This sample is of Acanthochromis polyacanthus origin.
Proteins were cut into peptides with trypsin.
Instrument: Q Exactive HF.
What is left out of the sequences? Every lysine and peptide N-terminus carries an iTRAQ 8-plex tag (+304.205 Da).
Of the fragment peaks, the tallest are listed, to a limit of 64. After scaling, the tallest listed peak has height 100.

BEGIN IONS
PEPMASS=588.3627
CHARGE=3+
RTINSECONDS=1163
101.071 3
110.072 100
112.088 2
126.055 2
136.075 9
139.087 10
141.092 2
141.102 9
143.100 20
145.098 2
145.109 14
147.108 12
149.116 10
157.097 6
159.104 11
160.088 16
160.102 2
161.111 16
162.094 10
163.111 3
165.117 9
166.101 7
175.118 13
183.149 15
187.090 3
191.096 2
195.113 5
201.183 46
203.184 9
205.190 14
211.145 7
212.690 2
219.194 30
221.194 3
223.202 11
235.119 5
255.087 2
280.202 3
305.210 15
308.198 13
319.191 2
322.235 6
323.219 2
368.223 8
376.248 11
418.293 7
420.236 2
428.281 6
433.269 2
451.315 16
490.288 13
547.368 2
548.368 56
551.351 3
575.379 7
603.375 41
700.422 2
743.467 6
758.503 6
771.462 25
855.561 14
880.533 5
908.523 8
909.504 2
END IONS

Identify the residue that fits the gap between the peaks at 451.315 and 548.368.
Observed 97.053, residue mass 97.053, matched to proline (P).

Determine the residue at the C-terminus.
Lysine (K)

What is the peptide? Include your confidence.
AGGLPAHPPIPK
Confidence: firm, 99%

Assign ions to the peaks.
y1 at 451.315; y2 at 548.368; y4 at 758.503; y5 at 855.561; y5^2+ at 428.281; b1 at 376.248; b2 at 433.269; b3 at 490.288; b4 at 603.375; b5 at 700.422; b6 at 771.462; b7 at 908.523; a4 at 575.379; a6 at 743.467; LP-CO internal at 183.149; PP internal at 195.113; LP internal at 211.145; HP internal at 235.119; Imm-H at 110.072; cleaved tag at 305.210

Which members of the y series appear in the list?
y1, y2, y4 and y5.